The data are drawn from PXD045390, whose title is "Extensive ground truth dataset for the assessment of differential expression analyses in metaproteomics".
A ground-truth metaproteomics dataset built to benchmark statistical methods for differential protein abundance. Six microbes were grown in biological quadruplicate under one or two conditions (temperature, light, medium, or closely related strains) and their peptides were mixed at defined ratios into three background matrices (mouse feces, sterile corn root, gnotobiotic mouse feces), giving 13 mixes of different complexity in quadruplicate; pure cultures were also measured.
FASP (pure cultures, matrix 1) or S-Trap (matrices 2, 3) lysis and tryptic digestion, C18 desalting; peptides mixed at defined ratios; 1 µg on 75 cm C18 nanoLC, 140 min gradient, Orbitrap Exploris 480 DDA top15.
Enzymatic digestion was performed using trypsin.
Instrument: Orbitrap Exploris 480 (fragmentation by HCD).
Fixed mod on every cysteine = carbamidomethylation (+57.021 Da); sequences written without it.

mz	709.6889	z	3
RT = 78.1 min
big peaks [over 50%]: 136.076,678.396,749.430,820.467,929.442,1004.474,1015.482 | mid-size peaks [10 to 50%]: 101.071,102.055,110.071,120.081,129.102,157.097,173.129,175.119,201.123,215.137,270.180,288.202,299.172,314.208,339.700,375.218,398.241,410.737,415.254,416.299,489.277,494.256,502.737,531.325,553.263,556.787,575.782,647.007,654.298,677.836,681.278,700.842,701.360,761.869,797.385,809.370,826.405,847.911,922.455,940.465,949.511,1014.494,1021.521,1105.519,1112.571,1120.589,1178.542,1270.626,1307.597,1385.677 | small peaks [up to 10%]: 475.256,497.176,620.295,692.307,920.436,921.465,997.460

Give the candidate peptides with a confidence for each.
1) VGIYTAHDSAYEAAFDLKR (prob. 99%)

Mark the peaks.
y1 at 175.119, y3 at 416.299, y4 at 531.325, y5 at 678.396, y5(2+) at 339.700, y6 at 749.430, y6(2+) at 375.218, y7 at 820.467, y7(2+) at 410.737, y8 at 949.511, y8(2+) at 475.256, y9 at 1112.571, y9(2+) at 556.787, y12 at 1385.677, y13(2+) at 761.869, y14(2+) at 797.385, y15(2+) at 847.911, y16(2+) at 929.442, y18(2+) at 1014.494, b2 at 157.097, b3 at 270.180, b10 at 1015.482, b11 at 1178.542, b12 at 1307.597, b12(2+) at 654.298, y16-18(2+) at 920.436, a2 at 129.102, imm E at 102.055, imm H at 110.071, imm F at 120.081, imm Y at 136.076
Probable co-eluting peptide: SLITPEM(ox)QAAVDK (2+, m/z 709.86): b2 at 201.123, b3 at 314.208, b4 at 415.254, y9 at 1004.474, y10 at 1105.519